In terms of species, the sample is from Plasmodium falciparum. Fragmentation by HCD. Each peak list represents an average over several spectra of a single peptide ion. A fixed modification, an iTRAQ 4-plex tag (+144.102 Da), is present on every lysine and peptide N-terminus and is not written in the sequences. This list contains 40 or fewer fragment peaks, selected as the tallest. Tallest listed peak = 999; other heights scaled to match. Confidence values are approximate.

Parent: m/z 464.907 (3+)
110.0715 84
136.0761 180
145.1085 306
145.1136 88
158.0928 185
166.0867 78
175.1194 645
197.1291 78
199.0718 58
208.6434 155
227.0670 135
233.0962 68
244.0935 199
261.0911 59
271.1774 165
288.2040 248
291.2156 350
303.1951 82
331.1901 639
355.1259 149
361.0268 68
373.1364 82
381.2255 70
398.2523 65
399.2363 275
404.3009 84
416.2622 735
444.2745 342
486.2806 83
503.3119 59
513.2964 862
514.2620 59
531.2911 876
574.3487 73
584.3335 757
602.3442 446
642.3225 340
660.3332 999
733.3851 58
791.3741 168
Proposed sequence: WISAMEDQLR
Confidence: confident, 99%
Modifications: only the fixed ones; Chemical formula: C58[13C]3H97N16[15N]O18S; Bond coverage: 7 of 9
Assigned peaks:
145.1085,whole tag
158.0928,y1-NH3+
175.1194,y1+
233.0962,int(ME-CO)
244.0935,int(DQ)
261.0911,int(ME)
271.1774,y2-NH3+
288.2040,y2+
303.1951,a1+
331.1901,b1+
355.1259,int(EDQ-H2O)
373.1364,int(EDQ)
398.2523,y3-H2O+
399.2363,y3-NH3+
416.2622,y3+
444.2745,b2+
503.3119,a3+
513.2964,b3-H2O+
514.2620,y4-NH3+
574.3487,a4+
584.3335,b4-H2O+
602.3442,b4+
642.3225,y5-H2O+
660.3332,y5+
733.3851,b5+
791.3741,y6+